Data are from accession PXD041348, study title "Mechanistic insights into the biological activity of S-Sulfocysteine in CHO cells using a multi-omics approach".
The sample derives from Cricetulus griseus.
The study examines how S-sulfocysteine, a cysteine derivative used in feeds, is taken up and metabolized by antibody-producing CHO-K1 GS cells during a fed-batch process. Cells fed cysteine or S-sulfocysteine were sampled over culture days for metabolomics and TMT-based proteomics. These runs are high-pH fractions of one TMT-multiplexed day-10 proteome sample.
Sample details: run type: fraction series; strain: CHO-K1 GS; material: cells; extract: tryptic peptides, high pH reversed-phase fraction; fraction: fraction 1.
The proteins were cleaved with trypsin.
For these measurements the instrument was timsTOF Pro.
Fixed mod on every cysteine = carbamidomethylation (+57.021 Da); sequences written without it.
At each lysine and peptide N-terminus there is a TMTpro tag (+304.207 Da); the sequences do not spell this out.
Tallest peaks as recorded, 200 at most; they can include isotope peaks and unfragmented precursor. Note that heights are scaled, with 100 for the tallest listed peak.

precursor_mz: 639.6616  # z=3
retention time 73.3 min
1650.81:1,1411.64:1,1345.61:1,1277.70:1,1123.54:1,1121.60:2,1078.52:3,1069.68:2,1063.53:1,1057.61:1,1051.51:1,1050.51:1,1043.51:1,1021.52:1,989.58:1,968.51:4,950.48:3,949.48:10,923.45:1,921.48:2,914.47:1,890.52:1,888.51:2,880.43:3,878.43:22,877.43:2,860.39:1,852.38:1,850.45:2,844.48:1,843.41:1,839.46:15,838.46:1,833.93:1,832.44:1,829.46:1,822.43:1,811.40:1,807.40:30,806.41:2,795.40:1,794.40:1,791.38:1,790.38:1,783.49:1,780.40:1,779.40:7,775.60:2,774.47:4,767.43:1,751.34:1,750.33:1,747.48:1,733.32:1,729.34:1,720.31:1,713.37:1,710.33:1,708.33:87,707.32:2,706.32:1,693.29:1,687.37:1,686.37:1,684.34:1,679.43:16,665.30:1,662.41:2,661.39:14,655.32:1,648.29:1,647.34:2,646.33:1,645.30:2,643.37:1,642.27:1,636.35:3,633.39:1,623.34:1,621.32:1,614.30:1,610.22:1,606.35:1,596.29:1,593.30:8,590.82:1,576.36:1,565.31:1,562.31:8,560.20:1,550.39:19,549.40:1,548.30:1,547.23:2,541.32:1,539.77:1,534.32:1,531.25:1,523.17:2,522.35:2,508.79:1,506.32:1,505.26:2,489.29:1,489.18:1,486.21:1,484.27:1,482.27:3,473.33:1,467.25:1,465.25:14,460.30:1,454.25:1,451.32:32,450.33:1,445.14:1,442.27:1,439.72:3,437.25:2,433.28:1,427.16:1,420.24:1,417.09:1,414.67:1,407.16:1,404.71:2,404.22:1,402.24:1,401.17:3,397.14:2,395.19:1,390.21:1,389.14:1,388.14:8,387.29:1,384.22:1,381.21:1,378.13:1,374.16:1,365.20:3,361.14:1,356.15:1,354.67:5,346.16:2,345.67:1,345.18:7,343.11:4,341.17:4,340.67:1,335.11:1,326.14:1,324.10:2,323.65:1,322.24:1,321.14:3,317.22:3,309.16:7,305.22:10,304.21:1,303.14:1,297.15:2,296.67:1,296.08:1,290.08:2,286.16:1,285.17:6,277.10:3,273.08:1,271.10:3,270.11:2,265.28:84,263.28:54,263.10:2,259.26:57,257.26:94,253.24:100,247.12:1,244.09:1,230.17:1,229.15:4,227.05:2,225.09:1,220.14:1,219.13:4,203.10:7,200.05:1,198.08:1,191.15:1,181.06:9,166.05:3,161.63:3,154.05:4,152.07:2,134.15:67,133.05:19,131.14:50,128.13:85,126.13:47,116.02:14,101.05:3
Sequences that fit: {"CQDVAAECEVK": "very high"}
Mods: only the fixed ones
Molecular formula: C67[13C]14H135N17[15N]4O27S2
Calculated mass: 1915.9629 Da
Mass error: +0.0 ppm
Explained intensity: 43%
Bonds covered: 10 of 10
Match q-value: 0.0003
Source protein: Thioredoxin (Txn, A0A8C2LND3)
Organism: Cricetulus griseus
Neutral mass: 1915.963 Da
Peaks accounted for:
451.32  y1
550.39  y2
679.43  y3
839.46  y4
968.51  y5
465.25  b1
593.30  b2
708.33  b3
807.40  b4
878.43  b5
949.48  b6
1078.52  b7
662.41  y3-NH3
822.43  y4-NH3
1021.52  y6-H2O
790.38  b4-NH3
437.25  a1
565.31  a2
779.40  a4
921.48  a6
126.13  tag reporter
128.13  tag reporter
131.14  tag reporter
134.15  tag reporter
780.40  a4 M+1
791.38  b4-NH3 M+1
950.48  b6 M+1